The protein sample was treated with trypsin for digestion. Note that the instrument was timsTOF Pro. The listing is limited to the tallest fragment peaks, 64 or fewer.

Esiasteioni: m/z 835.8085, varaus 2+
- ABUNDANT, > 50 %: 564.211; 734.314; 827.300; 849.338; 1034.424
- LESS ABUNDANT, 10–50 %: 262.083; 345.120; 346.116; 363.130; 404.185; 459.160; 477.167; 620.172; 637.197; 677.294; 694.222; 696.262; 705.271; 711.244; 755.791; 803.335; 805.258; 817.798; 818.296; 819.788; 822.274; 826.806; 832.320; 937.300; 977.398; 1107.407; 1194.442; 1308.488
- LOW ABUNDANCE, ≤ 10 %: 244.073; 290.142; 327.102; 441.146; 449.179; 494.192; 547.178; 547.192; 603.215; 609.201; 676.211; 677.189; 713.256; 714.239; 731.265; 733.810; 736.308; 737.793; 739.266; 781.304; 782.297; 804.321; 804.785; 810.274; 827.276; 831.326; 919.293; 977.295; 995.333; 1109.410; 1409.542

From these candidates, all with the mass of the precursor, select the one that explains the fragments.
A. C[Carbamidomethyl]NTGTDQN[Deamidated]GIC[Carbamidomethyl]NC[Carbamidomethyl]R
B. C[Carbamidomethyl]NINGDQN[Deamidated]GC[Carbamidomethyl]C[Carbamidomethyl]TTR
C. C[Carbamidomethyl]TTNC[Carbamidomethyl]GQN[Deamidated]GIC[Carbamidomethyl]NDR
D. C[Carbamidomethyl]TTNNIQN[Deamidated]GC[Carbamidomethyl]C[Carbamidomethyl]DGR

Candidate C. Ion types: b and y; matched: 1 for A, 1 for B, 21 for C and 8 for D.

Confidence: almost certain
Identified fragments:
y7 849.338
p-NH3++ 827.300
y9 1034.424
y4 564.211
y6 734.314
b5 637.197
y12++ 705.271
y10 1194.442
b7 822.274
y5 677.294
b4 477.167
y8 977.398
b7-NH3 805.258
y3 404.185
p-H2O++ 826.806
b3-H2O 345.120
y11 1308.488
y12-H2O++ 696.262
b5-NH3 620.172
b4-H2O 459.160
b6 694.222
b8 937.300
y13++ 755.791
b3 363.130
int(C[Carbamidomethyl]GQ) 346.116
b2 262.083
y7-NH3 832.320
b10 1107.407
a5 609.201
y7-H2O 831.326
b6-H2O 676.211
y2 290.142
y12 1409.542
b2-H2O 244.073
b6-NH3 677.189
b8-H2O 919.293
b9-NH3 977.295
y4-NH3 547.192